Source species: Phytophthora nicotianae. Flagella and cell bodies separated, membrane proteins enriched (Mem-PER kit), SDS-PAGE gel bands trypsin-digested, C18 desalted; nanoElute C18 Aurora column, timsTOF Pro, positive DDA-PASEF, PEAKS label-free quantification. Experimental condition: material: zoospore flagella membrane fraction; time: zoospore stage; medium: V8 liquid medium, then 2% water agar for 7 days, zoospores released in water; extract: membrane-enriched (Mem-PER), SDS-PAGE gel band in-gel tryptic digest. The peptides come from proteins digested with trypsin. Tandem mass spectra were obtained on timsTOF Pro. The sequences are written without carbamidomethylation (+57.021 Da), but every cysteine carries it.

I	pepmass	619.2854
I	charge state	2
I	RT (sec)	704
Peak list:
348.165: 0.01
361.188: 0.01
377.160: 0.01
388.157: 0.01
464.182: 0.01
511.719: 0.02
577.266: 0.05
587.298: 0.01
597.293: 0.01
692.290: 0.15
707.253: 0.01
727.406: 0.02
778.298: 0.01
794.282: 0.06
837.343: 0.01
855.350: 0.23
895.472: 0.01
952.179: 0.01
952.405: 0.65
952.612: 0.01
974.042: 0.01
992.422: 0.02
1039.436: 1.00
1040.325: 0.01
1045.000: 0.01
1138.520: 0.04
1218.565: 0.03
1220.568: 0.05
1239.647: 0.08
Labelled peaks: 361.188 y3 +DAR; 577.266 y5 +SE; 692.290 y6 +D; 855.350 y7 +Y; 952.405 y8 +P; 1039.436 y9 +S; 1138.520 y10 +V; 992.422 b9; 837.343 y7-H2O; 511.719 y9-NH3(2+); 707.253 PYDSED internal
Putative peptide: VVSPYDSEDAR - 99%
Calculated monoisotopic mass: 1236.5622 Da; Mass error: -4.8 ppm; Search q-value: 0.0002; Protein's organism: Phytophthora nicotianae; Neutral mass: 1236.556 Da; Order taken from the database: S7-E8, A10-R11